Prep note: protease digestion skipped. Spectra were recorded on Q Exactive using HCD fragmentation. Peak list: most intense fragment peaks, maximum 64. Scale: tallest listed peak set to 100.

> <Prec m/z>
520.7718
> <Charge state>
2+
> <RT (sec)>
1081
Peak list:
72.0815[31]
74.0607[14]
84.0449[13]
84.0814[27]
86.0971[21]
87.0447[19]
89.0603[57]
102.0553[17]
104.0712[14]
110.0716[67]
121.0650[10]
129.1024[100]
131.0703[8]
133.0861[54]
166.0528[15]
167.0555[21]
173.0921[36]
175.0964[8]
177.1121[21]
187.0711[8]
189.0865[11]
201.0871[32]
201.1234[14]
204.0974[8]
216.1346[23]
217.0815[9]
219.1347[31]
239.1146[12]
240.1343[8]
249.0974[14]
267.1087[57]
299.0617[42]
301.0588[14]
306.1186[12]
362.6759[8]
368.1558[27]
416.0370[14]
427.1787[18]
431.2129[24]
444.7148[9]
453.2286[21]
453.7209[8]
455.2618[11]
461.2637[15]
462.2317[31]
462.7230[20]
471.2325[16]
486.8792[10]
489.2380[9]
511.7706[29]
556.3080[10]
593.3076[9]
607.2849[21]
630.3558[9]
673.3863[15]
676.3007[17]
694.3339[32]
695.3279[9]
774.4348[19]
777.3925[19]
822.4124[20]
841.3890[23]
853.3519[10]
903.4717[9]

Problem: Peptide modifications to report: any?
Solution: No reportable modification.

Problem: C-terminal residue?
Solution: V (valine).

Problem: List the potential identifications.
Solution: HETPAASKTV
Probability correct: 0.99

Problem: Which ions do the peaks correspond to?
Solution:
72.0815 → Imm-V
74.0607 → Imm-T
84.0449 → Imm-E-H2O
84.0814 → Imm-K-NH3
102.0553 → Imm-E
110.0716 → Imm-H
201.1234 → y_2-H2O+
219.1347 → y_2+
239.1146 → a_2+
240.1343 → internal PAA
249.0974 → b_2-H2O+
267.1087 → b_2+
368.1558 → b_3+
453.2286 → b_9-H2O++
453.7209 → b_9-NH3++
455.2618 → internal PAASK
462.2317 → b_9++
511.7706 → p-H2O++
556.3080 → internal PAASKT
607.2849 → b_6+
673.3863 → y_7+
676.3007 → b_7-H2O+
774.4348 → y_8+
822.4124 → b_8+
903.4717 → y_9+

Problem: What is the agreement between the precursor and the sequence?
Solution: m/z (calc) = 520.7722; error = -0.7 ppm.

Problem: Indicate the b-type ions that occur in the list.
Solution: b2, b3, b6, b8 and b9.

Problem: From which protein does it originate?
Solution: BTB/POZ domain-containing protein 1 (BTBD1, Q9H0C5), residues 446 to 455.